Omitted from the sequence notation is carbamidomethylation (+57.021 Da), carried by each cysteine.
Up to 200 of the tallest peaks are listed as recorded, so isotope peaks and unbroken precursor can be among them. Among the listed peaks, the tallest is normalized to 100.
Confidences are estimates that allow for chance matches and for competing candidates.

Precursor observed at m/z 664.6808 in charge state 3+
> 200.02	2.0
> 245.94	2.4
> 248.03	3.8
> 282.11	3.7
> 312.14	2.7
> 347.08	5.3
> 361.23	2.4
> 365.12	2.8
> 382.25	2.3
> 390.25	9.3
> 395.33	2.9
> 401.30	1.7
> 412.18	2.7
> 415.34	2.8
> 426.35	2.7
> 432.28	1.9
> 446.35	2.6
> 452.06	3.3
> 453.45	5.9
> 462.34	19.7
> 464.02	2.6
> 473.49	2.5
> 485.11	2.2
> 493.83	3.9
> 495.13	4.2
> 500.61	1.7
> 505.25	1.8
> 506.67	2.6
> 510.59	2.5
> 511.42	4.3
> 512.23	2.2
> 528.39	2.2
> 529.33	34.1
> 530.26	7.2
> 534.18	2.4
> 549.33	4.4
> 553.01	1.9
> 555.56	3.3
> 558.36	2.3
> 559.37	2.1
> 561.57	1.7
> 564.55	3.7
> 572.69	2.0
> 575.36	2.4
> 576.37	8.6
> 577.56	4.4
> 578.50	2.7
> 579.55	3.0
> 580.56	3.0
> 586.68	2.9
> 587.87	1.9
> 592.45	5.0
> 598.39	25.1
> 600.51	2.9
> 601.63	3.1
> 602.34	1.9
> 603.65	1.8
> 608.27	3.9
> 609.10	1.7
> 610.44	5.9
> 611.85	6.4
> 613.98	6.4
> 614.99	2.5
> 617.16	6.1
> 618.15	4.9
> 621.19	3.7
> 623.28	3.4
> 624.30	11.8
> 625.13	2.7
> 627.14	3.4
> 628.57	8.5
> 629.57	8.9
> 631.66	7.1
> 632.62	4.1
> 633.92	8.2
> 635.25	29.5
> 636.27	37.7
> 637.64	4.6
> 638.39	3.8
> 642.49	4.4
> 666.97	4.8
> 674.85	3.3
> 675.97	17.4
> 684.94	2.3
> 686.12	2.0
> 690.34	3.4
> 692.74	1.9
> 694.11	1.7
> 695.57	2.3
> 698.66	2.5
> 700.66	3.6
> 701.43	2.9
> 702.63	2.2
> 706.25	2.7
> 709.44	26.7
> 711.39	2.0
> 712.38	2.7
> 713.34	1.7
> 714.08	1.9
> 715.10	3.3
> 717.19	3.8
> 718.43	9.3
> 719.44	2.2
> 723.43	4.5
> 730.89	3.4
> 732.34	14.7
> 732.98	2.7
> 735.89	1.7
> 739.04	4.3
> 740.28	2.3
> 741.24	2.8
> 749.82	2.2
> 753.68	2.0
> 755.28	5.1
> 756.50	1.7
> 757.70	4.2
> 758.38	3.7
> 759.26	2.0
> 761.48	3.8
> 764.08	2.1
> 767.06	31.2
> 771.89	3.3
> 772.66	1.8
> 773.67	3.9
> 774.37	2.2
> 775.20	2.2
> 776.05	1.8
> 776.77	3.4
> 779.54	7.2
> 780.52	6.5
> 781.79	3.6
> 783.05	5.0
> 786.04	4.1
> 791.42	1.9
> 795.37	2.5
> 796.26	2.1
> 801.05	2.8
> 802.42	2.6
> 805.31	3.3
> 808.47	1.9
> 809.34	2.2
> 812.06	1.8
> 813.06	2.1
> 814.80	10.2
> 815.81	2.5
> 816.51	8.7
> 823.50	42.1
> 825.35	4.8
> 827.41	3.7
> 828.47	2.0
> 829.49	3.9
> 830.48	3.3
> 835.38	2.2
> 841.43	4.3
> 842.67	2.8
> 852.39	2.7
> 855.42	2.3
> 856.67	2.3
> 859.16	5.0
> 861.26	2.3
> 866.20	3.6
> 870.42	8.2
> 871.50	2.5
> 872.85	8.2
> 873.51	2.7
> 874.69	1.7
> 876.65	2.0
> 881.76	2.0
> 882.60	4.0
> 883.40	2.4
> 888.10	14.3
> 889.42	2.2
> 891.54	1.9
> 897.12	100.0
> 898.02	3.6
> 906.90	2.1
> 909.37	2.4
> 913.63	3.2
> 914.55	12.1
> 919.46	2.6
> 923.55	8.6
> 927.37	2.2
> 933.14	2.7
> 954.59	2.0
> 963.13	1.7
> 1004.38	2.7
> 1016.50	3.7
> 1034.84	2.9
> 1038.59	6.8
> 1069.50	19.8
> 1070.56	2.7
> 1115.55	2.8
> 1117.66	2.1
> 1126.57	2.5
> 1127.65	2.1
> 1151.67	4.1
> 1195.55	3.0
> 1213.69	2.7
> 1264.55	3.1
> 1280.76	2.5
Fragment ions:
* 361.23 = y3 +LTK
* 529.33 = y5 +PA
* 642.49 = y6 +L
* 779.54 = y7 +H
* 390.25 = y7^2
* 462.34 = y9^2 +GS
* 1038.59 = y10 +D
* 1151.67 = y11 +I
* 576.37 = y11^2
* 1280.76 = y12 +E
* 709.44 = y13^2 +H
* 767.06 = y14^2 +D
* 823.50 = y15^2 +L
* 897.12 = y16^2 +F
* 200.02 = b2 +AQ
* 575.36 = b5 +FLD
* 712.38 = b6 +H
* 841.43 = b7 +E
* 1069.50 = b9 +ID
* 1126.57 = b10 +G
* 675.97 = b12^2 +SH
* 732.34 = b13^2 +L
* 816.51 = b15^2 +PA
* 872.85 = b16^2 +L
* 624.30 = y6-H2O
* 888.10 = y16-H2O^2
* 914.55 = b17-H2O^2
* 598.39 = b11-H2O^2 or y16^3
* 923.55 = y9 or b17^2
* 530.26 = y5+i
* 625.13 = y6-H2O+i
* 1070.56 = b9+i
* 1127.65 = b10+i
Sequences that fit: {"AQFLDHEIDGSHLPALTK": "high"}
Calculated mass: 1991.0112 Da
Mass error: +4.7 ppm
Matched intensity: 44%
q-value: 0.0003
Stretches of unproven order: A1-Q2, P14-A15, T17-K18

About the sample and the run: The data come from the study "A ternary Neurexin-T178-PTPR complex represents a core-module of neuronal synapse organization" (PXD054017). Species in the dataset: Mus musculus and Rattus norvegicus. Conditions of this sample: material: brain membrane fraction; treatment: affinity purification with anti-CAC1E; method: Orbitrap Elite, CID top10. The proteins were cleaved with trypsin. Method used for fragmentation: CID. The fragment scans are low resolution (about ±0.5 m/z).